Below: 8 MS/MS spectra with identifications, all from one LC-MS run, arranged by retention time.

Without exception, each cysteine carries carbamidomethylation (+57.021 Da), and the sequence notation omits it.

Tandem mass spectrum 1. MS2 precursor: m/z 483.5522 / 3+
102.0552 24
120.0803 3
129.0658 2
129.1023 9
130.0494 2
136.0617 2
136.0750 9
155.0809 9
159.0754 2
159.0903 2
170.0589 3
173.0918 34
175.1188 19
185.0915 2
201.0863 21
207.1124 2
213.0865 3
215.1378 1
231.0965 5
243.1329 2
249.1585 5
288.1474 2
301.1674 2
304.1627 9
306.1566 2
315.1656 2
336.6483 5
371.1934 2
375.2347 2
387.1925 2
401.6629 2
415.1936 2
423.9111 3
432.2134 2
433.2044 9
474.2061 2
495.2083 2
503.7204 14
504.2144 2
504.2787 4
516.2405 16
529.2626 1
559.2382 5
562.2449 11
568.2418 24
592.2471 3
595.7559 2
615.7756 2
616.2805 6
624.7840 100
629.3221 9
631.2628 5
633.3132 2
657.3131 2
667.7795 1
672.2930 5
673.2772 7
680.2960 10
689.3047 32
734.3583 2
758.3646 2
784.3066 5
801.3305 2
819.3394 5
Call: AELEREECQER
Certainty: secure, 99%
PTMs: only the fixed ones
Explained peaks: 102.0552 is imm. E, 173.0918 is a2, 175.1188 is y1, 201.0863 is b2, 215.1378 is int. EL-CO, 243.1329 is int. EL, 304.1627 is y2, 415.1936 is y3-NH3, 495.2083 is y7-NH3²⁺, 503.7204 is y7²⁺, 559.2382 is y8-H2O²⁺, 568.2418 is y8²⁺, 592.2471 is y4, 615.7756 is y9-H2O²⁺, 624.7840 is y9²⁺, 680.2960 is y10-H2O²⁺, 689.3047 is y10²⁺

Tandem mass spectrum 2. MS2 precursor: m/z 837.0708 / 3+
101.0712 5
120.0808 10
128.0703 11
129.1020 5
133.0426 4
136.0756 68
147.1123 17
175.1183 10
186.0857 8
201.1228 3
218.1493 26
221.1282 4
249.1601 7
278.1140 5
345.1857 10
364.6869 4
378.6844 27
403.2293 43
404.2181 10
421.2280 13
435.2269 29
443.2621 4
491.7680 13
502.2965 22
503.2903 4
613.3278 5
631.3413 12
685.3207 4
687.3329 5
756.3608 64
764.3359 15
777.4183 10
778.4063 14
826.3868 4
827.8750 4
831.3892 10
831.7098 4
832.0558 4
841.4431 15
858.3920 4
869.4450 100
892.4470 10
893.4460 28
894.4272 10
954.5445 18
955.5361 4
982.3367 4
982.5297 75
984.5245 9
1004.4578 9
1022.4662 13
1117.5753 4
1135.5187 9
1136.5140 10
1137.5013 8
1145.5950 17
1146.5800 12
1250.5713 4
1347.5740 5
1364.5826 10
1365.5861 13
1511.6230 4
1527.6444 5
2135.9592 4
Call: TSRPENAIIYNNNEDFQ[Deamidated]VGQAK
Certainty: probable, 95%
PTMs: deamidation on Q17
Explained peaks: 101.0712 is imm. Q, 120.0808 is imm. F, 129.1020 is y1-H2O, 136.0756 is imm. Y, 147.1123 is y1, 186.0857 is int. NA, 201.1228 is y2-NH3, 218.1493 is y2, 278.1140 is int. YN, 345.1857 is b3, 378.6844 is b7²⁺, 403.2293 is y4, 435.2269 is b8²⁺, 491.7680 is b9²⁺, 502.2965 is y5, 631.3413 is y6, 685.3207 is b6, 687.3329 is b12²⁺, 756.3608 is b7, 764.3359 is y13²⁺, 778.4063 is y7, 831.3892 is precursor-NH3³⁺, 869.4450 is b8, 893.4460 is y8, 982.5297 is b9, 1004.4578 is b17²⁺, 1022.4662 is y9, 1136.5140 is y10, 1145.5950 is b10, 1250.5713 is y11, 1347.5740 is y12-NH3, 1364.5826 is y12, 1365.5861 is y12 isotope, 1527.6444 is y13

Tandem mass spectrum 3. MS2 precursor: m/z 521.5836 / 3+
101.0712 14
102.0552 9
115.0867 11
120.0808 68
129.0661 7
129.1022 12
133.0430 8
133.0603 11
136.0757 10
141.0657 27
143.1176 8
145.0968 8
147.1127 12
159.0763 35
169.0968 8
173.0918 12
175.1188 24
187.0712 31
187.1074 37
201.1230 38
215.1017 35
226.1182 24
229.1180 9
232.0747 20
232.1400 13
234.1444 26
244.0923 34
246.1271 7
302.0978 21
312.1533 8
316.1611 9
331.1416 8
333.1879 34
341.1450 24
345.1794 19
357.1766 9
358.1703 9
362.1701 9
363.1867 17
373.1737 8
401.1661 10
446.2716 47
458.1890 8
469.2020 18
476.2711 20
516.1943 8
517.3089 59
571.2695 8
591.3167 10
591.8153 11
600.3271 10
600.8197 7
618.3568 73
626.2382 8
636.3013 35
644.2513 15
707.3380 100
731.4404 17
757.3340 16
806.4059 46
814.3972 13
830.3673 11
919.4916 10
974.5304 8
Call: GEDVDQLVACIESK
Certainty: secure, 99%
PTMs: only the fixed ones
Explained peaks: 101.0712 is imm. Q, 102.0552 is imm. E, 129.1022 is y1-H2O, 133.0430 is imm. C(cam), 147.1127 is y1, 159.0763 is a2, 173.0918 is y3-H2O²⁺, 187.0712 is b2, 234.1444 is y2, 302.0978 is b3, 331.1416 is int. VAC, 345.1794 is y3-H2O, 357.1766 is int. DQL, 363.1867 is y3, 373.1737 is a4, 401.1661 is b4, 458.1890 is int. DVDQ, 476.2711 is y4, 516.1943 is b5, 626.2382 is b6-H2O, 636.3013 is y5, 644.2513 is b6, 707.3380 is y6, 757.3340 is b7, 806.4059 is y7, 919.4916 is y8

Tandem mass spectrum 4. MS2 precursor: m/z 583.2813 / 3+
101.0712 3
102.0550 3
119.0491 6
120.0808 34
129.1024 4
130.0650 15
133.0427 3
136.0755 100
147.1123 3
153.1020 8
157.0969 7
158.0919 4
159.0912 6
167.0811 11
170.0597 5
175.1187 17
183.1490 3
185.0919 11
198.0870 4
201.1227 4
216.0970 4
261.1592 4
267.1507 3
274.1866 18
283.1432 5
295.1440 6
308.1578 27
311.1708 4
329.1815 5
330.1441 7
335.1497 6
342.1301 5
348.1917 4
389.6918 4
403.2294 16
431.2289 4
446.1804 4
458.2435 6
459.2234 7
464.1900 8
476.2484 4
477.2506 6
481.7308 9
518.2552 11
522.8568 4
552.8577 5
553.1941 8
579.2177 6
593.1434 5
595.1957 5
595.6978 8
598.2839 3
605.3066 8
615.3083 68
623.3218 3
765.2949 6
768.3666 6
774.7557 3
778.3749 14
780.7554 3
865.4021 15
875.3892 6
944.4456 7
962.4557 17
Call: QSLFFYPSYPDEVR
Certainty: secure, 99%
PTMs: none
Explained peaks: 101.0712 is a1, 102.0550 is imm. E, 120.0808 is imm. F, 136.0755 is imm. Y, 157.0969 is int. PS-CO, 158.0919 is y1-NH3, 167.0811 is int. PS-H2O, 175.1187 is y1, 185.0919 is int. PS, 198.0870 is b2-H2O, 201.1227 is int. SL, 216.0970 is b2, 261.1592 is int. LF, 267.1507 is int. FF-CO, 274.1866 is y2, 295.1440 is int. FF, 308.1578 is y5²⁺, 311.1708 is b3-H2O, 329.1815 is b3, 342.1301 is int. PDE, 348.1917 is int. SLF, 389.6918 is y6²⁺, 403.2294 is y3, 458.2435 is b4-H2O, 459.2234 is b4-NH3, 476.2484 is b4, 481.7308 is y8²⁺, 518.2552 is y4, 598.2839 is y5-NH3, 605.3066 is b5-H2O, 615.3083 is y5, 623.3218 is b5, 768.3666 is b6-H2O, 778.3749 is y6, 865.4021 is y7, 944.4456 is y8-H2O, 962.4557 is y8

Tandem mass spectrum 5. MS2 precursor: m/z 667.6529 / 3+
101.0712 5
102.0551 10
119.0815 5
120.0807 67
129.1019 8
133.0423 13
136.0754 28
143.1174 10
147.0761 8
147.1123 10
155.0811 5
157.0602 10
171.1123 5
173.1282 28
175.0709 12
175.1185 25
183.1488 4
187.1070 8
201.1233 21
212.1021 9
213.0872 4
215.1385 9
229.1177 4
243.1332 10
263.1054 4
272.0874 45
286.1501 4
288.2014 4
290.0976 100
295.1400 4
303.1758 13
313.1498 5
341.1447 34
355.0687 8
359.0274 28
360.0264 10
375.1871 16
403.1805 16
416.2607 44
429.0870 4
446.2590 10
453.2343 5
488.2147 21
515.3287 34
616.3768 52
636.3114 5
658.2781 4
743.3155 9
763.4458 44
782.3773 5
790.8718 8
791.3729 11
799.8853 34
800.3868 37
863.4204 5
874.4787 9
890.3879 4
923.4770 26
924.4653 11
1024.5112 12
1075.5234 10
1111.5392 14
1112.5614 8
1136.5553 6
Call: SSDLPGGEFSTCFTVLQR
Certainty: secure, 99%
PTMs: only the fixed ones
Explained peaks: 101.0712 is imm. Q, 102.0551 is imm. E, 120.0807 is imm. F, 133.0423 is imm. C(cam), 147.0761 is a2, 155.0811 is int. PG, 157.0602 is b2-H2O, 173.1282 is int. TV-CO, 175.0709 is b2, 175.1185 is y1, 201.1233 is int. TV, 212.1021 is int. PGG, 229.1177 is int. DL, 272.0874 is b3-H2O, 286.1501 is y2-NH3, 290.0976 is b3, 303.1758 is y2, 341.1447 is int. PGGE, 375.1871 is a4, 403.1805 is b4, 416.2607 is y3, 453.2343 is y7-H2O²⁺, 488.2147 is int. PGGEF, 515.3287 is y4, 616.3768 is y5, 743.3155 is b8, 763.4458 is y6, 790.8718 is y14-H2O²⁺, 791.3729 is y14-NH3²⁺, 799.8853 is y14²⁺, 800.3868 is y14²⁺ isotope, 890.3879 is b9, 923.4770 is y7, 1024.5112 is y8, 1111.5392 is y9

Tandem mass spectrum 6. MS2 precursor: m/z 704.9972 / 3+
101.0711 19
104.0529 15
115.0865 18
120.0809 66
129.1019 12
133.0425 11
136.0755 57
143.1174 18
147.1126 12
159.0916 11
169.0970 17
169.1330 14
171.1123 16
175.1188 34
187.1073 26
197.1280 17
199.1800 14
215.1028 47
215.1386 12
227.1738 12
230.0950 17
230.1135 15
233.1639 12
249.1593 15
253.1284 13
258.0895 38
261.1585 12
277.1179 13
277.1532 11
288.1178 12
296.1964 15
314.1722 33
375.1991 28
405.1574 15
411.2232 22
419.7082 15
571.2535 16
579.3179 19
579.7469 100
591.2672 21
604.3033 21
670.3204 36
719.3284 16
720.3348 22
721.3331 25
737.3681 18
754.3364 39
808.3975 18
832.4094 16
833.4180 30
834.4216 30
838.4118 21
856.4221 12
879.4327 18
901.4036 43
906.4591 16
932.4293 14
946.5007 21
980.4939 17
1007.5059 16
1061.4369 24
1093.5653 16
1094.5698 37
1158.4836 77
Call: PVVDCVVSVPCFYTDAER
Certainty: secure, 99%
PTMs: only the fixed ones
Explained peaks: 120.0809 is imm. F, 133.0425 is imm. C(cam), 136.0755 is imm. Y, 169.0970 is int. VS-H2O, 169.1330 is a2, 175.1188 is y1, 187.1073 is int. VS, 197.1280 is b2, 215.1028 is int. VD, 230.0950 is int. PC-CO, 258.0895 is int. PC, 288.1178 is int. TDA, 296.1964 is b3, 314.1722 is int. VVD, 375.1991 is y3, 405.1574 is int. PCF, 411.2232 is b4, 571.2535 is b5, 579.7469 is y9²⁺, 591.2672 is y5, 670.3204 is b6, 754.3364 is y6, 838.4118 is b8-H2O, 856.4221 is b8, 901.4036 is y7, 1061.4369 is y8, 1158.4836 is y9

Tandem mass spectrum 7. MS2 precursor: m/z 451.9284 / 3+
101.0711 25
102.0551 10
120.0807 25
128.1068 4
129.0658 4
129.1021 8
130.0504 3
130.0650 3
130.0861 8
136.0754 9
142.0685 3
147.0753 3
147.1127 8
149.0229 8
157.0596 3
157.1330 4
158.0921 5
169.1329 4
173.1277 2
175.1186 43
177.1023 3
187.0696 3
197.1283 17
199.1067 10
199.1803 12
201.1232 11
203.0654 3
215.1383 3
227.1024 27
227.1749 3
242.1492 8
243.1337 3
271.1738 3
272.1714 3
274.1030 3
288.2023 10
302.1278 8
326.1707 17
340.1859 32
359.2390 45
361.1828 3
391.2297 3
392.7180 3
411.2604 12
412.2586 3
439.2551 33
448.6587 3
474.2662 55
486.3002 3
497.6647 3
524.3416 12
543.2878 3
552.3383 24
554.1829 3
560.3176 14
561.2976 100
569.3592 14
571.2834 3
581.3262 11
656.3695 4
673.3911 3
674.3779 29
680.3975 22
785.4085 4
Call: VPEILQLSDALR
Certainty: secure, 99%
PTMs: none
Explained peaks: 101.0711 is imm. Q, 102.0551 is imm. E, 158.0921 is y1-NH3, 169.1329 is a2, 173.1277 is int. LS-CO, 175.1186 is y1, 187.0696 is int. DA, 197.1283 is b2, 199.1067 is int. PE-CO, 199.1803 is int. IL-CO, 201.1232 is int. LS, 203.0654 is int. SD, 215.1383 is int. EI-CO, 227.1024 is int. PE, 227.1749 is int. IL, 242.1492 is int. LQ, 243.1337 is int. EI, 271.1738 is y2-NH3, 274.1030 is int. SDA, 288.2023 is y2, 326.1707 is b3, 340.1859 is int. PEI, 359.2390 is y3, 392.7180 is y7-H2O²⁺, 411.2604 is a4, 439.2551 is b4, 474.2662 is y4, 524.3416 is a5, 543.2878 is y5-H2O, 552.3383 is b5, 561.2976 is y5, 581.3262 is int. PEILQ, 656.3695 is y6-H2O, 674.3779 is y6, 680.3975 is b6, 785.4085 is y7-NH3

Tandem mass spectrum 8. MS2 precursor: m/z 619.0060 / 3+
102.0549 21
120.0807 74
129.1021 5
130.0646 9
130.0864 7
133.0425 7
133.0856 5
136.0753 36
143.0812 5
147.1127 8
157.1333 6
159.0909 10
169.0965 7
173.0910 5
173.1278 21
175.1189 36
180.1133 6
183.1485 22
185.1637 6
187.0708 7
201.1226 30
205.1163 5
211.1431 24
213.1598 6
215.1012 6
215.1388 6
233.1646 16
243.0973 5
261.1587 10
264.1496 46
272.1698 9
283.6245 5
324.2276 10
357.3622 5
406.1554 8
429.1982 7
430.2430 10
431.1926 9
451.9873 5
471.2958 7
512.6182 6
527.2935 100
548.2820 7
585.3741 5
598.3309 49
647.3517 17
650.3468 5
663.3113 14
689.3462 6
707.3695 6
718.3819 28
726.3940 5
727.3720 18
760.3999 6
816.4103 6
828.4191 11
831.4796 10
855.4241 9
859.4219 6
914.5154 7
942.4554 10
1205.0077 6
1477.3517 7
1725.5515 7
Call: LSPLLFLENTEAPASPR
Certainty: secure, 99%
PTMs: none
Explained peaks: 102.0549 is imm. E, 120.0807 is imm. F, 169.0965 is int. AP, 173.1278 is a2, 175.1189 is y1, 183.1485 is int. PL-CO, 201.1226 is b2, 211.1431 is int. PL, 233.1646 is int. LF-CO, 261.1587 is int. LF, 264.1496 is y5²⁺, 272.1698 is y2, 324.2276 is int. PLL, 430.2430 is y4, 471.2958 is int. PLLF, 527.2935 is y5, 598.3309 is y6, 727.3720 is y7, 828.4191 is y8, 942.4554 is y9

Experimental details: The analysed material came from Homo sapiens. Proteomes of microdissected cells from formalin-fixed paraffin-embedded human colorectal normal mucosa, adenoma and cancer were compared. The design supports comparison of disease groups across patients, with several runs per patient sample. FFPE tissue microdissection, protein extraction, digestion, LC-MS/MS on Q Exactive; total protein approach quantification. Experimental condition: material: colorectal tissue, microdissected cells (FFPE); clinical group: normal mucosa. Cleavage enzyme: trypsin. Which fragmentation method? HCD.